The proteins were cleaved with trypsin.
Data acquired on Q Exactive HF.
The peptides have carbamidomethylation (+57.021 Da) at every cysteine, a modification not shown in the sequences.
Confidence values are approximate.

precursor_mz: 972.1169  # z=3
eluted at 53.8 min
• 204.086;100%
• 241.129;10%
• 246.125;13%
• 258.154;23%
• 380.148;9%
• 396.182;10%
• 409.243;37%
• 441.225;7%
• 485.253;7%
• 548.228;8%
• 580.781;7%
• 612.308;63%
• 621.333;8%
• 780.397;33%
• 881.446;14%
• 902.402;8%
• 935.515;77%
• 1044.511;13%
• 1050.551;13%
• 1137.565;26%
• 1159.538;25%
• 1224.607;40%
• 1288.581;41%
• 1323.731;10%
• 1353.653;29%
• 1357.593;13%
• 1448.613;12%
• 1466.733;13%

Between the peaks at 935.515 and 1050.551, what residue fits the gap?
The gap comes to 115.036. The residue that fits is aspartate (D), residue mass 115.027.

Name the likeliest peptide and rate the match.
TRPEQPATYDECLESSDPTNTIYVK, very strong, 99%

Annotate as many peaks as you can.
y8 935.515
b5 612.308
b11 1288.581
y11 1224.607
y3 409.243
b7 780.397
y12 1353.653
y10 1137.565
b10 1159.538
b2 258.154
b8 881.446
y9 1050.551
b9 1044.511
y13 1466.733
b12 1448.613
b2-NH3 241.129
b8++ 441.225

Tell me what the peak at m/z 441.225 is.
What appears at m/z 441.225 is b8++, namely the first 8 residues (TRPEQPAT), charge 2+.

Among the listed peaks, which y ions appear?
y3, y8, y9, y10, y11, y12 and y13.

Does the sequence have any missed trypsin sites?
Missed cleavages: none.

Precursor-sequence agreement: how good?
The expected m/z is 972.1186, making the error -1.7 ppm.